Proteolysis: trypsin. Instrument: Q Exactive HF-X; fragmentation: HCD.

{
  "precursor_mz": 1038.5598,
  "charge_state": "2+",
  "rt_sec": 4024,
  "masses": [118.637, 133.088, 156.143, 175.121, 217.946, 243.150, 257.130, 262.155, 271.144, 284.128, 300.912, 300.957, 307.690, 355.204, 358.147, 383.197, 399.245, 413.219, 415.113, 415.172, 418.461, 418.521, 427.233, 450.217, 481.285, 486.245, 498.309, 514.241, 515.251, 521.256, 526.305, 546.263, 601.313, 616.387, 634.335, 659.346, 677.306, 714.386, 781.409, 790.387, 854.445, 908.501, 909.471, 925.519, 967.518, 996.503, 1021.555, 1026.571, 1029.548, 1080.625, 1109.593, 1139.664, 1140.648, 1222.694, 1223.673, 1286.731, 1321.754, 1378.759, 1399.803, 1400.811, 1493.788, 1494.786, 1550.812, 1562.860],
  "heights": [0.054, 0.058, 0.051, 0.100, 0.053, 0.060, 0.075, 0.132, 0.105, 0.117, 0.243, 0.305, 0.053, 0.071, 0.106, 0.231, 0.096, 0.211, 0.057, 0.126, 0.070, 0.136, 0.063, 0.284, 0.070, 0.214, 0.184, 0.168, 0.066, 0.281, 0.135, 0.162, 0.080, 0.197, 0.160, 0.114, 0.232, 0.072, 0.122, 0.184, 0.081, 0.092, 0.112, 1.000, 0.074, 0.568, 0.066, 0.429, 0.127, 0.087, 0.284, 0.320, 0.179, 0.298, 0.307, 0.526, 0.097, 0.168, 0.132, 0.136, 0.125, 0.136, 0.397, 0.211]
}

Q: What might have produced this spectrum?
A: MPEGVYIFLTPPDLTNLR (confident)

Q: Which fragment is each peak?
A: 175.121 (y1), 616.387 (y5), 925.519 (y8), 1026.571 (y9), 1139.664 (y10), 1286.731 (y11), 1399.803 (y12), 1562.860 (y13), 358.147 (b3), 415.172 (b4), 514.241 (b5), 677.306 (b6), 790.387 (b7), 714.386 (y6-NH3), 908.501 (y8-NH3), 486.245 (a5), 1029.548 (parent-H2O 2+), 284.128 (internal PEG), 383.197 (internal PEGV), 546.263 (internal PEGVY), 659.346 (internal PEGVYI), 1400.811 (y12 isotope)

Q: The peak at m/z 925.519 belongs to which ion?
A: Assignment for m/z 925.519: y8, i.e. the last 8 residues (PPDLTNLR), charge 1+.

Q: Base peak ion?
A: That peak, m/z 925.519, is y8: the last 8 residues (PPDLTNLR), charge 1+.

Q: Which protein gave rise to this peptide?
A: Guanylate kinase (gmk, A0AB35FXS9, Leuconostoc gelidum), residues 115 to 132; number of other genes with the same peptide: 1.

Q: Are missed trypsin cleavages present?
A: It has none.